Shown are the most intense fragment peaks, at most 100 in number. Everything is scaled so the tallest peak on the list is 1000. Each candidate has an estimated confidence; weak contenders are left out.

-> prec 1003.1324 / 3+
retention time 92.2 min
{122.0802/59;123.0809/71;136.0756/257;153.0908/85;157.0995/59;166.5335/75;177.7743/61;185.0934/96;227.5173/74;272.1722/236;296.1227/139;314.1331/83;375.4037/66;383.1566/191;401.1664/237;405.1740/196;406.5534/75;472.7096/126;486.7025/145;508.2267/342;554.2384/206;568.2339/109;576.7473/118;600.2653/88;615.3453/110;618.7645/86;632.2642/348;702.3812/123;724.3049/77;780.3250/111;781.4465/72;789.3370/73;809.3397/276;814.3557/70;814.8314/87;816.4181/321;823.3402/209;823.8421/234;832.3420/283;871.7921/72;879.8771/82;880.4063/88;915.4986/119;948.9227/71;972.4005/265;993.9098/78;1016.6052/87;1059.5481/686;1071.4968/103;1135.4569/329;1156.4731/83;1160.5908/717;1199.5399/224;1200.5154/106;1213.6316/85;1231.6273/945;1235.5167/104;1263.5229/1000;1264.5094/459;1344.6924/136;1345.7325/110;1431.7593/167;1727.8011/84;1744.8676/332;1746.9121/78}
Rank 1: [+27.9949]-HRDAPGM[+15.9949]YYQPSESIATGSVNSETIPR (likely) / [+27.9949]-HRDAP[+15.9949]GMYYQPSESIATGSVNSETIPR (long shot)
Protein match: Large ribosomal subunit protein mL58 (MRPL20, P22354) | Residues: 47-73 | Organism: Saccharomyces cerevisiae | Measured neutral mass: 3006.375 Da
Assignments, assuming the first: 272.1722 is y2, 615.3453 is y5, 702.3812 is y6, 816.4181 is y7, 915.4986 is y8, 1059.5481 is y10, 1160.5908 is y11, 1231.6273 is y12, 1344.6924 is y13, 1431.7593 is y14, 1744.8676 is y17, 508.2267 is b4, 809.3397 is b7, 405.1740 is b7^2, 972.4005 is b8, 486.7025 is b8^2, 1135.4569 is b9, 568.2339 is b9^2, 1263.5229 is b10, 632.2642 is b10^2, 724.3049 is b12^2, 832.3420 is b14^2, 1213.6316 is y12-H2O, 780.3250 is b13-NH3^2, 823.3402 is b14-H2O^2, 823.8421 is b14-NH3^2, 879.8771 is b15-H2O^2, 185.0934 is int PS, 296.1227 is int PSE-H2O, 314.1331 is int PSE, 401.1664 is int PSES, 136.0756 is immonium Y

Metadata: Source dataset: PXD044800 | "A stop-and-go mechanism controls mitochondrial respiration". In terms of species, the sample is from Saccharomyces cerevisiae. Peptides were produced with trypsin as the protease. Tandem mass spectra were obtained on Orbitrap Exploris 480.